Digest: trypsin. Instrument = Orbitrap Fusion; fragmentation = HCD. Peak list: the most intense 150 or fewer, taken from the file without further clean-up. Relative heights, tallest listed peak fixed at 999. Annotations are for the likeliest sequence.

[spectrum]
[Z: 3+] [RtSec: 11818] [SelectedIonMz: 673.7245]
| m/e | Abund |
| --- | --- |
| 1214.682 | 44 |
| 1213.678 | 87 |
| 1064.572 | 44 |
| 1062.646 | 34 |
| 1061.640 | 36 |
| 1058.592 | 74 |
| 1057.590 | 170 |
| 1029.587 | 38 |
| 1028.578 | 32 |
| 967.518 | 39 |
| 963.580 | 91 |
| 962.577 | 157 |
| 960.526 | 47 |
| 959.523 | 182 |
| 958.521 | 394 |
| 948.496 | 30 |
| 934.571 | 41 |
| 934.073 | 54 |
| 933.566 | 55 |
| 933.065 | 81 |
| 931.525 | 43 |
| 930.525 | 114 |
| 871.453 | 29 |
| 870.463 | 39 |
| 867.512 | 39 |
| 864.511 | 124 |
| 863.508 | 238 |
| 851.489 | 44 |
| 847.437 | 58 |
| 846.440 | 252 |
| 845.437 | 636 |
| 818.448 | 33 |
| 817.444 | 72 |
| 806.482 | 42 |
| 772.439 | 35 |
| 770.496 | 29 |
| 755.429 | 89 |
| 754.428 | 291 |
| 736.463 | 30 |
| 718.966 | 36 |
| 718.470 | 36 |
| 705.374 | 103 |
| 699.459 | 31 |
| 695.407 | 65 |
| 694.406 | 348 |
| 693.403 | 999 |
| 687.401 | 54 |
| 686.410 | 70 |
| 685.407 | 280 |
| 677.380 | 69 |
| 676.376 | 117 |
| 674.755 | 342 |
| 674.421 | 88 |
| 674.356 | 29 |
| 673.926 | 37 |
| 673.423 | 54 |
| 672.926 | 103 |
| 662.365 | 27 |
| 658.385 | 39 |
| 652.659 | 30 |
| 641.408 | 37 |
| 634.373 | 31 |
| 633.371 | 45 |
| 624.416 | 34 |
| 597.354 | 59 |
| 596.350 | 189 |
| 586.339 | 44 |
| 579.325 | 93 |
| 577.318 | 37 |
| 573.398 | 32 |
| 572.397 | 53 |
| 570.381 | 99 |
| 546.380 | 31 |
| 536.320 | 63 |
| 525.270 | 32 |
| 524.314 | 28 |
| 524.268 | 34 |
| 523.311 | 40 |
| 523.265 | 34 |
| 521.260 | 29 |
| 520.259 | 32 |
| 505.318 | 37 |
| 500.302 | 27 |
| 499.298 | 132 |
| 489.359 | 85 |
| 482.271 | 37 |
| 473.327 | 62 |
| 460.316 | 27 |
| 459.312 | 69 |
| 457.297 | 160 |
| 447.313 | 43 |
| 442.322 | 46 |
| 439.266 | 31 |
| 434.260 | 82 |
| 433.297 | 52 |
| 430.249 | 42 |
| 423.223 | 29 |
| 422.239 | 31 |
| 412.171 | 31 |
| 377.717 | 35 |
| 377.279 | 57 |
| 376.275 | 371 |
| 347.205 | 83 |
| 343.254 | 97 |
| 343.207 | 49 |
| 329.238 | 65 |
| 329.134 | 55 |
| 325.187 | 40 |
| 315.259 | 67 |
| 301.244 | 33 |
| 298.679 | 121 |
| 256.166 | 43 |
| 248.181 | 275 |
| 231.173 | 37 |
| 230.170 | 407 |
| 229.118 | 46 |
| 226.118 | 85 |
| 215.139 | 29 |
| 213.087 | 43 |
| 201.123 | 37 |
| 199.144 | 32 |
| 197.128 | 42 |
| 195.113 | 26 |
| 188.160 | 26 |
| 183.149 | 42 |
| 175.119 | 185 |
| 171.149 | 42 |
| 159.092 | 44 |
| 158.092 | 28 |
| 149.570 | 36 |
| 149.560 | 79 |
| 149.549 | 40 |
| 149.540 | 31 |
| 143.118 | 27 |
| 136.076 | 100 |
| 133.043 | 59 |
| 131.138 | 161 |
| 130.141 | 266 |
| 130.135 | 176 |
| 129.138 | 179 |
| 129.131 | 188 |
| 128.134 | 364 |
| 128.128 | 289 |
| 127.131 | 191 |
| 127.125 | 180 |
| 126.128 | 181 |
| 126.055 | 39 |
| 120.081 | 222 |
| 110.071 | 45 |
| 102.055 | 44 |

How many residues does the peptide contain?
The peptide is 16 residues long.

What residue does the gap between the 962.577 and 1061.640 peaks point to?
The spacing comes out at 99.063. That corresponds to valine (V), residue mass 99.068.

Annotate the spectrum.
175.119 y1+, 499.298 y4+, 596.350 y5+, 298.679 y5++, 693.403 y6+, 347.205 y6++, 806.482 y7+, 863.508 y8+, 962.577 y9+, 1061.640 y10+, 329.238 b1+, 457.297 b2+, 570.381 b3+, 685.407 b4+, 845.437 b5+, 958.521 b6+, 1057.590 b7+, 1213.678 b9+, 158.092 y1-NH3+, 482.271 y4-NH3+, 579.325 y5-NH3+, 676.376 y6-NH3+, 301.244 a1+, 817.444 a5+, 930.525 a6+, 171.149 int. VV-CO, 195.113 int. PP, 199.144 int. VV, 201.123 int. LD-CO, 226.118 int. PQ, 229.118 int. LD, 256.166 int. VVG, 325.187 int. PQV, 422.239 int. PPQV, 133.043 imm C(cam), 230.170 whole tag, 126.128 tag reporter, 127.125 tag reporter, 127.131 tag reporter, 128.128 tag reporter, 128.134 tag reporter, 129.131 tag reporter, 129.138 tag reporter, 130.135 tag reporter, 130.141 tag reporter, 131.138 tag reporter, 231.173 whole tag 13C, 500.302 y4+ 13C, 597.354 y5+ 13C, 677.380 y6-NH3+ 13C, 686.410 b4+ 13C, 694.406 y6+ 13C, 695.407 y6+ 13C2, 818.448 a5+ 13C, 846.440 b5+ 13C, 847.437 b5+ 13C2, 864.511 y8+ 13C, 931.525 a6+ 13C, 959.523 b6+ 13C, 960.526 b6+ 13C2, 963.580 y9+ 13C, 1058.592 b7+ 13C, 1062.646 y10+ 13C, 1214.682 b9+ 13C

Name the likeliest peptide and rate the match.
{"[+229.1629]-VQLDC[+57.0215]IVVGIPPPQVR": "99%"}